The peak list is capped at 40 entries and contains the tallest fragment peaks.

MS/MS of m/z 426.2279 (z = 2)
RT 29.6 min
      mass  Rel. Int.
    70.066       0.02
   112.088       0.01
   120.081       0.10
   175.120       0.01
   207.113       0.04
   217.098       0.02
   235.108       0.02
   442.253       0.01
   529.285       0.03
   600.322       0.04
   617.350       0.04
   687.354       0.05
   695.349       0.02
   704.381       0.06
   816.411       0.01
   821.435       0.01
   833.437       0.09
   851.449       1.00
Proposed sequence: FSASARGR (90%)
Modifications: none; Chemical formula: C35H58N14O11; Calculated monoisotopic mass: 850.4409 Da; Precursor error: +0.3 ppm; Explained intensity: 90%; Bond coverage: 3 of 7; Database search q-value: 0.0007; From protein: E3 ubiquitin-protein ligase RNF19B (RNF19B, Q6ZMZ0); Position in protein: 39-46
Annotation: {"175.12": "y(1)", "617.35": "y(6)", "704.38": "y(7)", "235.11": "b(2)", "442.25": "y(4)-NH3", "529.29": "y(5)-NH3", "600.32": "y(6)-NH3", "687.35": "y(7)-NH3", "217.10": "b(2)-H2O", "207.11": "a(2)", "851.45": "precursor", "112.09": "R-NH3 immonium", "120.08": "F immonium"}

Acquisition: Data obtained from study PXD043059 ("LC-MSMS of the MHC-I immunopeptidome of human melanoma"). Sample organism: Homo sapiens. Sample details: extract: MHC class I immunoprecipitated peptides. Enzyme: none (no digestion step). MS/MS acquired on orbitrap.